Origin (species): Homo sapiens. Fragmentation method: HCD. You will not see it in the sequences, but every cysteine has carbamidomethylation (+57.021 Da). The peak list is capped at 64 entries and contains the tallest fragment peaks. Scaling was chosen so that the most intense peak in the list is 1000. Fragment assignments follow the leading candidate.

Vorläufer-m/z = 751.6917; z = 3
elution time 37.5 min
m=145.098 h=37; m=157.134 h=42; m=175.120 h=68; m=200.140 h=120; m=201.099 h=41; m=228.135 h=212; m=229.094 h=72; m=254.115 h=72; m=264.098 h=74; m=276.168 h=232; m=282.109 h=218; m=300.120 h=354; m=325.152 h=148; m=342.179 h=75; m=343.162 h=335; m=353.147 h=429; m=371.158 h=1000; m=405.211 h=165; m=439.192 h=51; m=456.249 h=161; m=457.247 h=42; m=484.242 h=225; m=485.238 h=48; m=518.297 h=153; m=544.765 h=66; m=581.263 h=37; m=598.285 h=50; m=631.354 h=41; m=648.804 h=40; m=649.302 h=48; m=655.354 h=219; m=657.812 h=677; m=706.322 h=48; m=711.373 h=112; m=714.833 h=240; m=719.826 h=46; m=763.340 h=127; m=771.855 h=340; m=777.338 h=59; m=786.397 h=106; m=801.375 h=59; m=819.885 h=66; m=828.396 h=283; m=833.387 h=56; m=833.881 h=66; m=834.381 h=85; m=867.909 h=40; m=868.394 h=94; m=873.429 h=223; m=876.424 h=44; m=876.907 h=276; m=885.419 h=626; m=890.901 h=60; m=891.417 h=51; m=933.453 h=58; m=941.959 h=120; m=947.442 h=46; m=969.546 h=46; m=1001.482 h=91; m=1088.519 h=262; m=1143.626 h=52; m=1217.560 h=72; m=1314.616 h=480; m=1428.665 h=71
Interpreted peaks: {"y(1)": 175.120, "y(2)": 276.168, "y(3)": 405.211, "y(4)": 518.297, "y(5)": 655.354, "y(6)": 786.397, "y(7)": 873.429, "y(8)": 1001.482, "y(9)": 1088.519, "y(9)^2": 544.765, "y(10)": 1217.560, "y(11)": 1314.616, "y(11)^2": 657.812, "y(12)": 1428.665, "y(12)^2": 714.833, "y(13)^2": 771.855, "y(14)^2": 828.396, "y(15)^2": 885.419, "y(16)^2": 941.959, "b(3)": 300.120, "b(4)": 371.158, "b(5)": 484.242, "b(6)": 598.285, "b(7)": 711.373, "b(16)^2": 868.394, "y(11)-H2O^2": 648.804, "y(11)-NH3^2": 649.302, "y(12)-NH3^2": 706.322, "y(13)-NH3^2": 763.340, "y(14)-NH3^2": 819.885, "y(15)-NH3^2": 876.907, "y(16)-NH3^2": 933.453, "b(3)-H2O": 282.109, "b(4)-H2O": 353.147, "b(6)-NH3": 581.263, "a(4)": 343.162, "a(5)": 456.249, "int(IN-CO)": 200.140, "int(NN-CO)": 201.099, "int(IN)": 228.135, "int(NN)": 229.094, "int(NLN)": 342.179}
Suggested sequence: (-17.03)-QSTAINLNNPESQSMHLETR
ID confidence: 99%
Mods: cyclisation to pyroglutamate on the N-terminus | Elemental formula: C92H149N29O35S | Theoretical neutral mass: 2252.0492 Da | Error: +1.8 ppm | Explained intensity: 87% | Backbone bonds with an ion: 17 of 19 | Protein match: Eukaryotic translation initiation factor 3 subunit A (EIF3A, Q14152) | Location: 214-233 | Taxon: Homo sapiens | Stretches of unproven order: Q1-T3